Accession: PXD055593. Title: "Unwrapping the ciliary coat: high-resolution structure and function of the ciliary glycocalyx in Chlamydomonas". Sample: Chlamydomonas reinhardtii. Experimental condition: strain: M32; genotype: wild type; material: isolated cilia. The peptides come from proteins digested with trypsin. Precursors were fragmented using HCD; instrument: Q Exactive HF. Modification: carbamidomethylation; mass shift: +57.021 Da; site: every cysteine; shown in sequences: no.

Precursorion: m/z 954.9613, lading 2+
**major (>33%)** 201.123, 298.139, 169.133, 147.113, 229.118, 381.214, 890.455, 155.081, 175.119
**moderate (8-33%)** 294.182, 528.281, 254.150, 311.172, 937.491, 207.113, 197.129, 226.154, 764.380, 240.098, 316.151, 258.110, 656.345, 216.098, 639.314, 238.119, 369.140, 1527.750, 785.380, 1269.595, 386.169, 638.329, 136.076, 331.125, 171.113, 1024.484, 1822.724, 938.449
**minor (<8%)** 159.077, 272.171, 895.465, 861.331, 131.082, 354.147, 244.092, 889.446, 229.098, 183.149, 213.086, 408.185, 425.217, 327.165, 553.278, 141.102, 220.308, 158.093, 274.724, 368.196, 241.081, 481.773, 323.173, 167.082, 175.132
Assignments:
ion	m/z
internal-SA-CO	131.082
y1+	147.113
internal-GP	155.081
internal-SA	159.077
internal-PV-CO	169.133
internal-PV	197.129
a2+	201.123
internal-SAG	216.098
b2+	229.118
internal-QE-H2O	240.098
internal-GPV	254.150
internal-QE	258.110
y2+	294.182
b3-H2O+	298.139
internal-PVN	311.172
b3+	316.151
internal-GPVN	368.196
y3+	381.214
internal-QQE	386.169
internal-PVNN	425.217
y4+	528.281
y5-H2O+	638.329
y5-NH3+	639.314
y5+	656.345
y6+	785.380
y8-NH3+	1024.484
y10+	1269.595
Candidate: DLSAGPVNNQQEQFSFK, near certain, 99%
Modifications: none; Formula: C83H125N23O29; Calculated mass: 1907.9014 Da; Precursor error: +3.5 ppm; Explained intensity: 64%; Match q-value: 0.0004; Neutral mass: 1907.908 Da